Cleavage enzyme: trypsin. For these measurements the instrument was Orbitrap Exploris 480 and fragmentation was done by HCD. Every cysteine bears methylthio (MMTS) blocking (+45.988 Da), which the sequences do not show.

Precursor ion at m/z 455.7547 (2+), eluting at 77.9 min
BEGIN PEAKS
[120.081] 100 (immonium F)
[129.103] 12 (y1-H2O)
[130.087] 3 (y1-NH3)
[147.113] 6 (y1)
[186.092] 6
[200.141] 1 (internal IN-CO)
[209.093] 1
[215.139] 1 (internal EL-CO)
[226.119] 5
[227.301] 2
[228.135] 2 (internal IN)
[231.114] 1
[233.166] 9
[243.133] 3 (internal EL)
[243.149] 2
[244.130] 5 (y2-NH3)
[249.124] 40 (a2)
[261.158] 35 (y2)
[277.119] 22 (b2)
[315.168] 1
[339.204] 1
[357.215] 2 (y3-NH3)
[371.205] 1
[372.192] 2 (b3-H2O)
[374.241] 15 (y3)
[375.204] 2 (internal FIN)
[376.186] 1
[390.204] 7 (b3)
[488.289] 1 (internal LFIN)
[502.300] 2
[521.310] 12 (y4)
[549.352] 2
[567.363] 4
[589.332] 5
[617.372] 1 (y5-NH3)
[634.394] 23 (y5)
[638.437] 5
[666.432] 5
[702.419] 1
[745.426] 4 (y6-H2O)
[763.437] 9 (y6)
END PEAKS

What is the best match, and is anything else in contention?
FELFINK
Conf.: very high, 99%
Other candidates: none

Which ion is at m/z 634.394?
m/z 634.394 is identified as y5, representing the last 5 residues (LFINK), charge 1+.